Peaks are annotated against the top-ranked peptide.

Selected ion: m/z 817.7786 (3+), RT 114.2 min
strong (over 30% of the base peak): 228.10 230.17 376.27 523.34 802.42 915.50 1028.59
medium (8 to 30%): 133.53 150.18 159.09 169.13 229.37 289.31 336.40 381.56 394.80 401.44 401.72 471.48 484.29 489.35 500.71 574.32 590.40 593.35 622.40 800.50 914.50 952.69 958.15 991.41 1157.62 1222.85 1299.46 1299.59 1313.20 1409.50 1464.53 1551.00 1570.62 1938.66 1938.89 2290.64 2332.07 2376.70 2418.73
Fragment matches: 376.27 y1 +K[TMT6plex] | 523.34 y2 +F | 622.40 y3 +V | 574.32 b3 +[TMT6plex]-ALC[Carbamidomethyl] | 802.42 b5 +LD | 915.50 b6 +L | 1028.59 b7 +L | 1157.62 b8 +E | 230.17 cleaved tag
Leading candidate: [TMT6plex]-ALC[Carbamidomethyl]LDLLELNTTNEVFK[TMT6plex]
Assignment confidence: secure, 99%
Alternatives: none close
Modifications: a TMT 6/10/11-plex tag on the N-terminus, carbamidomethylation on C3 and a TMT 6/10/11-plex tag on K17 | Calculated mass: 2450.3496 Da | Precursor error: -14.5 ppm | Matched intensity: 45% | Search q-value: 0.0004 | Organism: Mus musculus | Order not shown by the fragments: A1-C3, L4-D5, L9-E14

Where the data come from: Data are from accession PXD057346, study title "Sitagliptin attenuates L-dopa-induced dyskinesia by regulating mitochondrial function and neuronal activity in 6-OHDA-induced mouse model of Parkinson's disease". The sample analysed here came from Mus musculus. Conditions of this sample: run type: fraction series; material: striatum; mixed conditions: vehicle + L-dopa and sitagliptin + L-dopa; fraction: fraction 11. Protein digestion was performed with trypsin. Instrument = Orbitrap Exploris 240; fragmentation = HCD.